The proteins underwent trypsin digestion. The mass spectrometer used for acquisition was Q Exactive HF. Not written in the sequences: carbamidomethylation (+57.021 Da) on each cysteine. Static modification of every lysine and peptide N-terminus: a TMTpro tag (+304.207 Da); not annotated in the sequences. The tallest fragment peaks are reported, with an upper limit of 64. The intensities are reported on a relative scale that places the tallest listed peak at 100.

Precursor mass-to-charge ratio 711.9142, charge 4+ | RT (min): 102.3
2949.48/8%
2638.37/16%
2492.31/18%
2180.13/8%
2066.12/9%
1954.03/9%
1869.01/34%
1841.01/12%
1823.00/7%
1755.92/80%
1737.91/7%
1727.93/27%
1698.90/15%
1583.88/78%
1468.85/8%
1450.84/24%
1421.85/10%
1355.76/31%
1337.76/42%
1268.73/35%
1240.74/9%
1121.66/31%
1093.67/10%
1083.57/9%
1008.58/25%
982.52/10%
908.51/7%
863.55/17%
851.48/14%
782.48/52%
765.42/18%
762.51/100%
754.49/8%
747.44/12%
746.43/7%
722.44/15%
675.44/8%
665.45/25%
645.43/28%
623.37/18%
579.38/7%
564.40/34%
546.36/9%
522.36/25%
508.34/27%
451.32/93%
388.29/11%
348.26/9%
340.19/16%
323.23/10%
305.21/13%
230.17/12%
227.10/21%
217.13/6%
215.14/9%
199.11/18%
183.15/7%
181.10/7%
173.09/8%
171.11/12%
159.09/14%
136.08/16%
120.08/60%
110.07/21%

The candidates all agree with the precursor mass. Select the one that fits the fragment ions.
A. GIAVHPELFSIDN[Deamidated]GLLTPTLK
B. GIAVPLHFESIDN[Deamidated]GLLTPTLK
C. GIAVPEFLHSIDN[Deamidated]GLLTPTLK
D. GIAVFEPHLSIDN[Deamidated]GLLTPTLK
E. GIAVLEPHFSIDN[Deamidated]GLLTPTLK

A, peptide GIAVHPELFSIDN[Deamidated]GLLTPTLK. Matching b and y ions: 17 for A, 14 for B, 14 for C, 14 for D and 15 for E.

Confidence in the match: 95%
Peak annotations: imm(H) 110.07; imm(F) 120.08; int AV 171.11; int TP-H2O 181.10; int TP 199.11; int LT 215.14; int PE 227.10; tag ion 305.21; int PEL 340.19; y1 451.32; b3 546.36; y2 564.40; b4 645.43; y3 665.45; a5 754.49; y4 762.51; b5 782.48; y5 863.55; b7 1008.58; a8 1093.67; b8 1121.66; a9 1240.74; b9 1268.73; b10-H2O 1337.76; b10 1355.76; b11-H2O 1450.84; b11 1468.85; b12 1583.88; b13 1698.90; a14 1727.93; b14-H2O 1737.91; b14 1755.92; a15 1841.01; b15 1869.01; b17-NH3 2066.12